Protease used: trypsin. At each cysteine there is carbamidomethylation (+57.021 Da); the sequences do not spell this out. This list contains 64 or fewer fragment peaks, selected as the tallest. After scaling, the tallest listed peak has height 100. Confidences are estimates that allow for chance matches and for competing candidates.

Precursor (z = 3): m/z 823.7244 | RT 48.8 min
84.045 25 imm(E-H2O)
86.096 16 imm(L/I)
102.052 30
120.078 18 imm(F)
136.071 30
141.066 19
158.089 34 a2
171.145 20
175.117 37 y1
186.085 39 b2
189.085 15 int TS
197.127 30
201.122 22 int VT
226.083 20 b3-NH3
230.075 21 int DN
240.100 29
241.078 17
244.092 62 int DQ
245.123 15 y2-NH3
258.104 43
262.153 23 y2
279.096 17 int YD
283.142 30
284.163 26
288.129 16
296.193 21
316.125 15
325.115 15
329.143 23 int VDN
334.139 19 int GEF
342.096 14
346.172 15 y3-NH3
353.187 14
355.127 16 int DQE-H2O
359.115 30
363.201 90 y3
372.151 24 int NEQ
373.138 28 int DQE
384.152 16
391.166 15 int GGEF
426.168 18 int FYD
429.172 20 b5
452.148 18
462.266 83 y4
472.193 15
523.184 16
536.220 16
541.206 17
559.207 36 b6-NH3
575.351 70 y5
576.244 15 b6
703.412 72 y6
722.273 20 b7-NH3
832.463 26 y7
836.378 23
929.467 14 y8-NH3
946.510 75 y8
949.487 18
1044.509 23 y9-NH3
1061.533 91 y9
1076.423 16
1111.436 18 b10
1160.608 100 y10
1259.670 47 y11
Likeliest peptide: NAGGEFYDQEVVVDNEQLVTSR (99%)
PTMs: none | Chemical formula: C105H161N29O40 | Calculated monoisotopic mass: 2468.1456 Da | Explained intensity: 70% | Backbone bonds with an ion: 15 of 21 | Neutral mass: 2468.151 Da | Order not fixed by the main ion series: N1-A2, G3-E5, Y7-E10